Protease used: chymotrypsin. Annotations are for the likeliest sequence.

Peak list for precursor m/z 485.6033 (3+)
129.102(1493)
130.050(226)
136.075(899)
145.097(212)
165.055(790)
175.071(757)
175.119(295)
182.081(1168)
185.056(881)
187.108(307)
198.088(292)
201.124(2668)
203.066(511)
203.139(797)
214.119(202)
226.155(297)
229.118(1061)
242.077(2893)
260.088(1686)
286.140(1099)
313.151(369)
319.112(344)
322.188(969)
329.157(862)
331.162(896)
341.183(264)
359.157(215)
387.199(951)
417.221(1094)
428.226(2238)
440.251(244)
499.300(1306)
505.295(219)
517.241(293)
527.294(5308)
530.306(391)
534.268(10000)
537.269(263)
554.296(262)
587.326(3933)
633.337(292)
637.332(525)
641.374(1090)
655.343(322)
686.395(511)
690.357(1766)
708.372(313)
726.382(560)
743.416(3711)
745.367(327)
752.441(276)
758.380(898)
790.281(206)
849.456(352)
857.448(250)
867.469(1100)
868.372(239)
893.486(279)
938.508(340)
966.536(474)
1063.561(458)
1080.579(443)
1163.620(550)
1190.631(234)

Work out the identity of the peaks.
b5 527.294, b4 428.226, a5 499.300, b8 867.469, b3 329.157, y2 203.139, b11-H2O 1163.620, b9 966.536, b10-NH3 1063.561, b10 1080.579, b8-H2O 849.456, internal PKDVNT 655.343, b7 752.441, internal PKD 341.183, internal PKDVN 554.296, internal VPKD 440.251

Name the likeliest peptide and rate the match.
RGDVVPKDVNTAIA [98%]

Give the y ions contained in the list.
y2.

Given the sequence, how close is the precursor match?
Against the calculated m/z of 485.6036, the error is -0.6 ppm.

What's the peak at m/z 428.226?
What appears at m/z 428.226 is b4, namely the first 4 residues (RGDV), charge 1+.